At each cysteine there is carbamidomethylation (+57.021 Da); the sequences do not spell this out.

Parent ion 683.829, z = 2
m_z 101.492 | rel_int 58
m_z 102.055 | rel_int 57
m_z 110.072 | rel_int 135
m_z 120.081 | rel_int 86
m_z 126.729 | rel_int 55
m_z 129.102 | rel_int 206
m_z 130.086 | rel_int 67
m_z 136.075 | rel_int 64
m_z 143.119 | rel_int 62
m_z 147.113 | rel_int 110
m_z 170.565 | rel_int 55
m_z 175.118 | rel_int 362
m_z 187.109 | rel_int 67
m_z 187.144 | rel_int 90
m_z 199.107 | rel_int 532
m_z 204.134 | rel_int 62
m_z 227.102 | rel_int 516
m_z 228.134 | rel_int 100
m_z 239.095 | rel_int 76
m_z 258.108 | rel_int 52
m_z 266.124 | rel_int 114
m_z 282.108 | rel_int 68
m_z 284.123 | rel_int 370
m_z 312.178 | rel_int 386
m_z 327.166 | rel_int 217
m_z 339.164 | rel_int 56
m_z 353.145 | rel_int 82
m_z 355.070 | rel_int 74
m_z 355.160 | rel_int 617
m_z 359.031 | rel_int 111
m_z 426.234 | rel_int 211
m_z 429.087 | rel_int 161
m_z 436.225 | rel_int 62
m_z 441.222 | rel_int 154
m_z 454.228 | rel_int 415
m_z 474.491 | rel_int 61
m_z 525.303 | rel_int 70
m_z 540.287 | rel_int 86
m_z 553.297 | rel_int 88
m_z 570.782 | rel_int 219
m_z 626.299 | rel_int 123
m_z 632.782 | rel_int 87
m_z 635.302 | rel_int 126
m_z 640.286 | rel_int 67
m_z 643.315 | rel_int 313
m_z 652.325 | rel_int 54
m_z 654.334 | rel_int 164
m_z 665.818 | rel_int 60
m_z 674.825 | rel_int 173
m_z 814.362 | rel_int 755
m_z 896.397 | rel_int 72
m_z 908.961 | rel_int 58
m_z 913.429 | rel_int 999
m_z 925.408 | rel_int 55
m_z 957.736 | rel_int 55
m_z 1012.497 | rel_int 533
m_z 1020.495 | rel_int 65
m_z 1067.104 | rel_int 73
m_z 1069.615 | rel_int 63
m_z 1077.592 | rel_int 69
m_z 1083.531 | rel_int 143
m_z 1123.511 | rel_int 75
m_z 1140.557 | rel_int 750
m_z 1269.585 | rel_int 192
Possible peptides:
1) PEGAVVCNVEHR (prob. 0.99)
Elemental formula: C56H91N19O19S | Theoretical neutral mass: 1365.6459 Da | Backbone bonds with an ion: 11 of 11 | Order not shown by the fragments: none
Fragment assignments: 175.118 [y1], 312.178 [y2], 441.222 [y3], 540.287 [y4], 654.334 [y5], 814.362 [y6], 913.429 [y7], 1012.497 [y8], 1083.531 [y9], 1140.557 [y10], 570.782 [y10++], 635.302 [y11++], 227.102 [b2], 284.123 [b3], 355.160 [b4], 454.228 [b5], 553.297 [b6], 896.397 [y7-NH3], 626.299 [y11-H2O++], 199.107 [a2], 327.166 [a4], 426.234 [a5], 525.303 [a6], 674.825 [precursor-H2O++], 228.134 [internal GAV], 258.108 [internal EGA], 102.055 [immonium E], 110.072 [immonium H]

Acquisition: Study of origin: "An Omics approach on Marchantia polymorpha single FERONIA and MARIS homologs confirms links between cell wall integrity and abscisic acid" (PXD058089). Material from Marchantia polymorpha was analysed. Enzymatic digestion was performed using trypsin. Instrument: Q Exactive Plus; fragmentation: HCD.